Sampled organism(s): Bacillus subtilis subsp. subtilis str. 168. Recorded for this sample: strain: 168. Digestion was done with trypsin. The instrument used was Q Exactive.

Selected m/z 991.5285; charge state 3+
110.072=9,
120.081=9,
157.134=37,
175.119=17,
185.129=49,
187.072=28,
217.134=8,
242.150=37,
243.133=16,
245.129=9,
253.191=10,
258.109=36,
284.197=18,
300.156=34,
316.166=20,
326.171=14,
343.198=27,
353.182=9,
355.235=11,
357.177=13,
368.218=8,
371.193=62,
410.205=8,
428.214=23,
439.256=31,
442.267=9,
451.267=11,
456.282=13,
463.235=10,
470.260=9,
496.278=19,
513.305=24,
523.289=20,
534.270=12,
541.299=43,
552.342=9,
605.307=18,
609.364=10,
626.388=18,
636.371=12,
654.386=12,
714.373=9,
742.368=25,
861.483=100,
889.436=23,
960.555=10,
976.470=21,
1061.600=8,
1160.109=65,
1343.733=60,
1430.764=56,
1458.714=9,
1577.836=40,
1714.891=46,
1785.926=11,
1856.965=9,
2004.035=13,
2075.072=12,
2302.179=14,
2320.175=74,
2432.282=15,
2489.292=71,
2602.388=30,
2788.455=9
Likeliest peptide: LAGELGLPFAFAAHFSPANTVPALELYR
Certainty: confident, 99%
PTMs: none
Calculated monoisotopic mass: 2971.5596 Da
Backbone bonds with an ion: 19 of 27
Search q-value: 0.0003
Species: Bacillus subtilis
Precursor neutral mass: 2971.564 Da
Stretches of unproven order: L1-A2, P8-F9, P17-N19, P22-E25, L26-Y27
Explained peaks: Imm-H (110.07); Imm-F (120.08); a2 (157.13); y1 (175.12); b2 (185.13); internal GE (187.07); internal PF-CO (217.13); b3 (242.15); internal EL (243.13); internal PF (245.13); internal AGE (258.11); internal LGL (284.20); internal GEL (300.16); internal PFA (316.17); a4 (343.20); b4-H2O (353.18); internal GELG (357.18); b4 (371.19); y3 (451.27); internal PFAF (463.24); a6 (513.31); b6-H2O (523.29); internal PFAFA (534.27); b6 (541.30); internal PFAFAA (605.31); a7 (626.39); b7-H2O (636.37); b7 (654.39); y7 (861.48); y8 (960.56); y9 (1061.60); y21^2 (1160.11); y12 (1343.73); y13 (1430.76); y14 (1577.84); y15 (1714.89); y16 (1785.93); y17 (1856.97); y18 (2004.04); y19 (2075.07); y21-NH3 (2302.18); y22 (2432.28); y23 (2489.29); y24 (2602.39); y26 (2788.46)